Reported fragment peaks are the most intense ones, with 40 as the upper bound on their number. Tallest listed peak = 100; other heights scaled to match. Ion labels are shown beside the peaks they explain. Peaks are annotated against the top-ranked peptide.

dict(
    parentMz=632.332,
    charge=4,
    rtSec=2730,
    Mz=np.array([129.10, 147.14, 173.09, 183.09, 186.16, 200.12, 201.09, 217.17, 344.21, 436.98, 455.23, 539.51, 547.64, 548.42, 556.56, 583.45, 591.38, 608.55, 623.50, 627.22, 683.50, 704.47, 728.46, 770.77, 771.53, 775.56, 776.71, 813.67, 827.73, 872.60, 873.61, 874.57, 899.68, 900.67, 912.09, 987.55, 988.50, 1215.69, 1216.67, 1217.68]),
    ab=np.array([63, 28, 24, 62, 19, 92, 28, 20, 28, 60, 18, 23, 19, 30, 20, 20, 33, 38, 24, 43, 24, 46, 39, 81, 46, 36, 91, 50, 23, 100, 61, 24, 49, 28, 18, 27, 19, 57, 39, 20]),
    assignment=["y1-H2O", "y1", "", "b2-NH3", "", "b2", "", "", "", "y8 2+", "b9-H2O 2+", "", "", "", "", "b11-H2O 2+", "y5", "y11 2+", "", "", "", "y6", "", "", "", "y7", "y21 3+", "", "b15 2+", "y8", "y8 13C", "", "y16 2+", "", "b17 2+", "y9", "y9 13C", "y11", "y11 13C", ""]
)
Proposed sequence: AQQDTGKPTQKQPMDPALSMLIK [highly likely, 90%]
Modified residues: none
Molecular formula: C108H184N30O35S2
Monoisotopic mass: 2525.2982 Da
Cleavages seen: 9 of 22
Protein match: ESF1 homolog (Esf1, Q3V1V3)
Protein positions: 805-827
Stretches of unproven order: A1-Q2, Q3-K7, P8-Q12, P13-M14, S19-I22

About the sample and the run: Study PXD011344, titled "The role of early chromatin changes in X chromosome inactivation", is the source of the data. The sample originates from Mus musculus. The study examines the order of chromatin and transcription changes during X chromosome loss of activity, induced by doxycycline-driven Xist expression in female mouse embryonic stem cells. To find HDAC3 interaction partners, anti-FLAG immunoprecipitations from endogenously 3xFLAG-tagged HDAC3 cells were compared with untagged parental cells by label-free mass spectrometry, in five replicates each. Sample details: strain: TX1072 female embryonic stem cell line or derived clone; material: embryonic stem cell nuclear extract; extract: anti-FLAG immunoprecipitation, on-bead digest. The digesting enzyme was trypsin. Instrument: Orbitrap Fusion; fragmentation: HCD. The fragment scans are low resolution (about ±0.5 m/z).